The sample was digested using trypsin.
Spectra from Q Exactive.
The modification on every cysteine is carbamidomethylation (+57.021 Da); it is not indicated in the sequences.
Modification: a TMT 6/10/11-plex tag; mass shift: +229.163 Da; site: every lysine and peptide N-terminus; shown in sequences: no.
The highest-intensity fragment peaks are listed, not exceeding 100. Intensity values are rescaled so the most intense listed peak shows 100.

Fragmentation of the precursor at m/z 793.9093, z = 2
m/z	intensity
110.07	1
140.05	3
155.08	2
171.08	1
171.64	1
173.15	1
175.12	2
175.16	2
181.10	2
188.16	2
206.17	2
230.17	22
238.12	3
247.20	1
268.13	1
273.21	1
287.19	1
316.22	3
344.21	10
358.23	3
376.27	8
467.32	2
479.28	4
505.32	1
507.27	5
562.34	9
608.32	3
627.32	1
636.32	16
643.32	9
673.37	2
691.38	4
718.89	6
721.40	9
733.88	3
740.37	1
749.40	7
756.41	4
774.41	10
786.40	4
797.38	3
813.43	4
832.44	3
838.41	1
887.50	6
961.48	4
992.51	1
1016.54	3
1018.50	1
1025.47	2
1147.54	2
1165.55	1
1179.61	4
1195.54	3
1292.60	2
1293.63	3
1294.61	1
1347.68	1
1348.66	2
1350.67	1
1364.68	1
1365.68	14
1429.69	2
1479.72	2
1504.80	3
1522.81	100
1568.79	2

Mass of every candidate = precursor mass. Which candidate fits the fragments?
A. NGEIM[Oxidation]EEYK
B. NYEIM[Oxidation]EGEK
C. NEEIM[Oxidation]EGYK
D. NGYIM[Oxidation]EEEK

Candidate B. Compare the matched b and y ions: 2 for A, 10 for B, 2 for C and 3 for D.

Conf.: high, 99%
Interpreted peaks: 230.17 -> intact tag; 636.32 -> b3; 344.21 -> b1; 774.41 -> y5-CH4SO; 721.40 -> a4; 562.34 -> y3; 376.27 -> y1; 749.40 -> b4; 887.50 -> y6-CH4SO; 507.27 -> b2; 479.28 -> a2; 691.38 -> y4; 1179.61 -> y8-CH4SO; 961.48 -> b6-CH4SO; 1016.54 -> y7-CH4SO; 608.32 -> a3; 316.22 -> a1; 832.44 -> b5-CH4SO; 673.37 -> y4-H2O; 1147.54 -> b8-CH4SO; 1025.47 -> b6; 505.32 -> y2; 1018.50 -> b7-CH4SO; 838.41 -> y5